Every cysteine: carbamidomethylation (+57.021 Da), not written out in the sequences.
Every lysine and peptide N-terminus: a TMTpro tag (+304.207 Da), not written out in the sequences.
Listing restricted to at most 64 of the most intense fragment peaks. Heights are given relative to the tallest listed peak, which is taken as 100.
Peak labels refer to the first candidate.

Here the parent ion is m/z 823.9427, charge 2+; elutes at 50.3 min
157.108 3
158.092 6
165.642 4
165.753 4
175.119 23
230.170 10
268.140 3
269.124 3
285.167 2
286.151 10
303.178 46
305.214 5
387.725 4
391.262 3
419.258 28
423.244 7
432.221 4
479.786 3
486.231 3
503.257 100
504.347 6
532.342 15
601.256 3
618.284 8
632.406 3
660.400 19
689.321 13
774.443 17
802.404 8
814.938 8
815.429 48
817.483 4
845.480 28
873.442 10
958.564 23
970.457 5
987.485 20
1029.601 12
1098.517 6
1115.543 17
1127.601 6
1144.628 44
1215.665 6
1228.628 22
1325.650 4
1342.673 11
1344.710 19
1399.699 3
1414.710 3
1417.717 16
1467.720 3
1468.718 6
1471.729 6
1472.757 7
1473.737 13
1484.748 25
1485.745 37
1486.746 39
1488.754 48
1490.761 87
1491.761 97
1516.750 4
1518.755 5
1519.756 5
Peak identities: 157.108 y1-H2O | 158.092 y1-NH3 | 175.119 y1 | 285.167 y2-H2O | 286.151 y2-NH3 | 303.178 y2 | 305.214 tag ion | 391.262 a1 | 419.258 b1 | 432.221 y3 | 486.231 y4-NH3 | 503.257 y4 | 504.347 a2 | 532.342 b2 | 601.256 y5-NH3 | 618.284 y5 | 632.406 a3 | 660.400 b3 | 689.321 y6 | 774.443 b4 | 802.404 y7 | 814.938 prec-H2O²⁺ | 815.429 prec-NH3²⁺ | 817.483 a5 | 845.480 b5 | 873.442 y8 | 958.564 b6 | 970.457 y9-NH3 | 987.485 y9 | 1029.601 b7 | 1098.517 y10-NH3 | 1115.543 y10 | 1127.601 b8-NH3 | 1144.628 b8 | 1215.665 b9 | 1228.628 y11 | 1344.710 b10 | 1472.757 b11
Likeliest peptide: NLQNAIADAEQR 0.99
Mods: only the fixed ones | Molecular formula: C62[13C]7H116N20[15N]2O24 | Theoretical neutral mass: 1645.8708 Da | Precursor error: +0.0 ppm | Cleavages seen: 11 of 11 | Taxon: Homo sapiens | Neutral mass: 1645.871 Da | Specificity: one end was not made by the enzyme

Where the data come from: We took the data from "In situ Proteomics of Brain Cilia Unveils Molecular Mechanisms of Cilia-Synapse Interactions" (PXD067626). The biological source of the sample is Mus musculus. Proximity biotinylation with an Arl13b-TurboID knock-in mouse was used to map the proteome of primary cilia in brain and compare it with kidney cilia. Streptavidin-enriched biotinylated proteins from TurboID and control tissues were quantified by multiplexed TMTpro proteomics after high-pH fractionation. The sample: extract: streptavidin-enriched biotinylated proteins; fraction: fraction 3. Enzyme: trypsin. Fragmentation was done with HCD.